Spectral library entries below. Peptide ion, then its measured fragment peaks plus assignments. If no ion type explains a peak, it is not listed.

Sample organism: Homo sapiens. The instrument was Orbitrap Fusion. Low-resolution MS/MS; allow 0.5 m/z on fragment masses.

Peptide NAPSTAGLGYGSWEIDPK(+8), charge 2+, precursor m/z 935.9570
155.15	12	y1+
158.03	17	a2+
159.09	7	imm(W)
234.18	15	y2-H2O+
252.14	100	y2+
283.15	10	b3+
367.15	13	y3+
480.24	11	y4+
609.36	8	y5+
742.33	7	y14-H2O++
795.42	10	y6+
843.66	11	y16++
882.44	7	y7+
939.41	20	y8+
940.34	13	y8+ iso1
1102.46	12	y9+
1103.47	9	y9+ iso1
1159.50	43	y10+
1160.51	28	y10+ iso1
1272.57	8	y11+
1329.58	22	y12+
1330.56	19	y12+ iso1
1400.61	10	y13+
1401.61	10	y13+ iso1
Confidence: almost certain, 99%